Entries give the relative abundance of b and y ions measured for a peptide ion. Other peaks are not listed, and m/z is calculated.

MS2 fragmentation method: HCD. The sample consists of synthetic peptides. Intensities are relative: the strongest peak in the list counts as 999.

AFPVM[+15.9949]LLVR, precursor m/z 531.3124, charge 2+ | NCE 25
175.119 = 9 "y1+",
219.113 = 62 "b2+",
274.187 = 8 "y2+",
316.166 = 5 "b3+",
324.199 = 1 "y5++",
373.733 = 3 "y6++",
387.271 = 6 "y3+",
415.234 = 1 "b4+",
422.260 = 999 "y7++",
495.794 = 22 "y8++",
500.355 = 13 "y4+",
562.269 = 1 "b5+",
647.391 = 37 "y5+",
675.353 = 1 "b6+",
746.459 = 16 "y6+",
788.438 = 2 "b7+",
843.512 = 168 "y7+",
887.506 = 1 "b8+",
990.581 = 1 "y8+"

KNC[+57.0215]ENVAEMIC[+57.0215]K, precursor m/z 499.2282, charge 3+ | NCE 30
147.113 = 213 "y1+",
307.143 = 898 "y2+",
323.634 = 163 "b5++",
373.169 = 165 "b6++",
376.177 = 29 "y6++",
403.176 = 34 "b3+",
420.228 = 377 "y3+",
532.218 = 185 "b4+",
551.268 = 502 "y4+",
646.261 = 910 "b5+",
680.311 = 999 "y5+",
745.330 = 598 "b6+",
751.348 = 903 "y6+",
816.367 = 55 "b7+",
850.416 = 36 "y7+",
945.409 = 48 "b8+"

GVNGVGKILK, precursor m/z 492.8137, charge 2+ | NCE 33
147.113 = 999 "y1+",
157.097 = 439 "b2+",
260.197 = 360 "y2+",
271.140 = 275 "b3+",
328.162 = 202 "b4+",
357.747 = 82 "y7++",
373.281 = 153 "y3+",
414.769 = 325 "y8++",
501.376 = 51 "y4+",
558.397 = 664 "y5+",
612.346 = 64 "b7+",
657.466 = 174 "y6+",
714.487 = 533 "y7+",
725.430 = 209 "b8+",
828.530 = 826 "y8+",
838.515 = 76 "b9+"

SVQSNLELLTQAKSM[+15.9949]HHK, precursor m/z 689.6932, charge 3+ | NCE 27
147.113 = 475 "y1+",
187.108 = 695 "b2+",
284.172 = 154 "y2+",
315.166 = 190 "b3+",
402.198 = 70 "b4+",
542.272 = 105 "y9++",
598.814 = 97 "y10++",
655.298 = 176 "y5+",
655.356 = 394 "y11++",
719.877 = 594 "y12++",
776.419 = 316 "y13++",
833.441 = 340 "y14++",
876.957 = 966 "y15++",
940.986 = 999 "y16++",
1083.536 = 101 "y9+"

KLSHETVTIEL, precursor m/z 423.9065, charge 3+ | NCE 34
132.102 = 999 "y1+",
233.642 = 4 "b4++",
242.186 = 37 "b2+",
261.145 = 23 "y2+",
298.164 = 27 "b5++",
329.218 = 6 "b3+",
348.687 = 169 "b6++",
398.222 = 126 "b7++",
448.745 = 253 "b8++",
466.277 = 50 "b4+",
505.287 = 29 "b9++",
569.809 = 4 "b10++",
595.320 = 62 "b5+",
696.367 = 86 "b6+",
795.436 = 93 "b7+",
896.484 = 176 "b8+",
1009.568 = 23 "b9+"